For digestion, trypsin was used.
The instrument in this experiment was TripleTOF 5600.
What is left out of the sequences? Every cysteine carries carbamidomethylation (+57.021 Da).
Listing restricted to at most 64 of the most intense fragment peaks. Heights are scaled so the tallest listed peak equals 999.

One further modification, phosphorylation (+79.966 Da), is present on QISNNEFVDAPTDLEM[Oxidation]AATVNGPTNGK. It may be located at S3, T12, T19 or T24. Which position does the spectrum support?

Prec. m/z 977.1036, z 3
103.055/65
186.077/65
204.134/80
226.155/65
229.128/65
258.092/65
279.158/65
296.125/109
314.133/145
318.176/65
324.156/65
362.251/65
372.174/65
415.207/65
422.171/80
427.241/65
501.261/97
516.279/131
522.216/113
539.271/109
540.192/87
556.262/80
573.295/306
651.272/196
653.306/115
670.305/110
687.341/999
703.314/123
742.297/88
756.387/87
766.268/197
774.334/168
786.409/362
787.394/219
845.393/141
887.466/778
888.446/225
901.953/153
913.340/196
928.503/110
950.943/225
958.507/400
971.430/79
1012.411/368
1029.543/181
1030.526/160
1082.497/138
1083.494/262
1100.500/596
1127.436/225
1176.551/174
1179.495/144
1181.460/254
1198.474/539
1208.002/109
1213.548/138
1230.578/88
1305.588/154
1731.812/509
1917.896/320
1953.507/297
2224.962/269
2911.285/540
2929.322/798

Modification at S3 explains b(8) at 1012.411, b(10) at 1198.474 and y(17) at 1731.812; modification at T12 does not. The signal assigned to y(9) at 887.466, b(10) at 1198.474 and y(17) at 1731.812 is compatible with S3 and not with T19. What is seen for y(7) at 687.341, y(9) at 887.466 and b(10) at 1198.474 fits S3 and does not fit T24. With the modification at S3, the peptide reads QIS[Phospho]NNEFVDAPTDLEM[Oxidation]AATVNGPTNGK.

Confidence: high
Interpreted peaks: y(2) at 204.134, internal-PTD-H2O at 296.125, internal-PTD at 314.133, y(3) at 318.176, y(5) at 516.279, y(6)-NH3 at 556.262, y(6) at 573.295, y(13)++ at 653.306, y(7)-NH3 at 670.305, y(7) at 687.341, b(6) at 766.268, y(8) at 786.409, y(9) at 887.466, b(7) at 913.340, y(19)-NH3++ at 950.943, y(10) at 958.507, parent-NH3+++ at 971.430, b(8) at 1012.411, y(11) at 1029.543, y(21)++ at 1082.497, b(10)-H3PO4 at 1100.500, b(9) at 1127.436, y(12) at 1176.551, b(10)-NH3 at 1181.460, b(10) at 1198.474, y(13) at 1305.588, y(17) at 1731.812, y(19) at 1917.896, b(20)-H2O at 2224.962